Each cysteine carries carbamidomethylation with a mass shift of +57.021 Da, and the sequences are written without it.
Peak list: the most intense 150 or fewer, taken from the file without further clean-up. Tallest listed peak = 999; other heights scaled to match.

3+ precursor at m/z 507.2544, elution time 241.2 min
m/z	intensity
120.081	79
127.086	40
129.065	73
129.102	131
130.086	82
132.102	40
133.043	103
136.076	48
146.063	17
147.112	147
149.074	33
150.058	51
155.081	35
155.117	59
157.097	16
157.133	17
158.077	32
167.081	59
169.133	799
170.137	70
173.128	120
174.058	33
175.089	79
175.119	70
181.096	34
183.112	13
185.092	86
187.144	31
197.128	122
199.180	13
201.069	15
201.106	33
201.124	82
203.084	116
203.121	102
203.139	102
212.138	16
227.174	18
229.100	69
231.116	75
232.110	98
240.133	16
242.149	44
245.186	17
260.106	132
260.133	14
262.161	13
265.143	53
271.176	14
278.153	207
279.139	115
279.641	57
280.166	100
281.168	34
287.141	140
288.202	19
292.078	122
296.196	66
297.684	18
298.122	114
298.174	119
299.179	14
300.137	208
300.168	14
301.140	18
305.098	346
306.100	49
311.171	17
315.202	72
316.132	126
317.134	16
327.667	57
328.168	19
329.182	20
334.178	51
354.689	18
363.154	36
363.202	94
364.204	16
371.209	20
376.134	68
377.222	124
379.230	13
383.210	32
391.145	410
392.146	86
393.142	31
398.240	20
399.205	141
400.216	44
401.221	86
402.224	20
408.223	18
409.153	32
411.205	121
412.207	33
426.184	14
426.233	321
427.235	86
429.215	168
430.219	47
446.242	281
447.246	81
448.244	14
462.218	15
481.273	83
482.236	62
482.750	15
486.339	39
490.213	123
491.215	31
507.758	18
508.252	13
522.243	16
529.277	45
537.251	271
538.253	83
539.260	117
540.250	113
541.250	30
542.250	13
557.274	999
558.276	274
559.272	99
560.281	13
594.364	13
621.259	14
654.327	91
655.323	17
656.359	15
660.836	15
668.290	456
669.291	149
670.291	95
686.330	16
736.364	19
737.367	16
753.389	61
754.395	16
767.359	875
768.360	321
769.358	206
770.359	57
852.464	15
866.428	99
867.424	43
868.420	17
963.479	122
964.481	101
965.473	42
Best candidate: MPSLQPVVMCVMK, 98%
Modifications: only the fixed ones | Formula: C65H114N16O17S4 | Theoretical neutral mass: 1518.7431 Da | Matched intensity: 72% | Cleavages seen: 11 of 12 | Protein match: Negative elongation factor B (NELFB, Q8WX92) | Position in protein: 106-118 | Stretches of unproven order: M1-P2
Annotation: 129.102 [y1-H2O], 130.086 [y1-NH3], 133.043 [imm. C(cam)], 147.112 [y1], 157.097 [int(PS-CO)], 167.081 [int(PS-H2O)], 169.133 [int(PV-CO)], 170.137 [int(PV-CO)+i], 173.128 [int(SL-CO)], 183.112 [int(SL-H2O)], 185.092 [int(PS)], 197.128 [int(PV)], 201.106 [a2], 201.124 [int(SL)], 203.121 [int(VM-CO)], 229.100 [b2], 231.116 [int(VM)], 232.110 [int(CV-CO)], 242.149 [int(LQ)], 260.106 [int(CV)], 278.153 [y2], 280.166 [int(PSL-H2O)], 281.168 [int(PSL-H2O)+i], 292.078 [int(MC)], 296.196 [int(PVV)], 298.122 [b3-H2O], 298.174 [int(PSL)], 299.179 [int(PSL)+i], 311.171 [int(SLQ-H2O)], 316.132 [b3], 317.134 [b3+i], 329.182 [int(SLQ)], 377.222 [y3], 391.145 [int(VMC)], 392.146 [int(VMC)+i], 401.221 [a4], 402.224 [a4+i], 411.205 [b4-H2O], 412.207 [b4-H2O+i], 426.233 [int(PSLQ)], 427.235 [int(PVVM)], 429.215 [b4], 430.219 [b4+i], 490.213 [int(VVMC)], 491.215 [int(VVMC)+i], 529.277 [a5], 537.251 [y4], 538.253 [y4+i], 539.260 [b5-H2O], 540.250 [b5-NH3], 541.250 [b5-NH3+i], 542.250 [b5-NH3+2i], 557.274 [b5], 558.276 [b5+i], 654.327 [b6], 668.290 [y5], 669.291 [y5+i], 670.291 [y5+2i], 736.364 [b7-NH3], 737.367 [b7-NH3+i], 753.389 [b7], 754.395 [b7+i], 767.359 [y6], 768.360 [y6+i], 769.358 [y6+2i], 770.359 [y6+3i], 852.464 [b8], 866.428 [y7], 867.424 [y7+i], 868.420 [y7+2i], 963.479 [y8], 964.481 [y8+i]

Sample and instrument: The analysed material came from Homo sapiens. Experimental condition: strain: K562; treatment: none (nuclear proteome); extract: nuclear extract, FASP digest; method: label-free, SAX fractionation; fraction: SAX pH 11. enzyme=trypsin. The fragmentation method was HCD.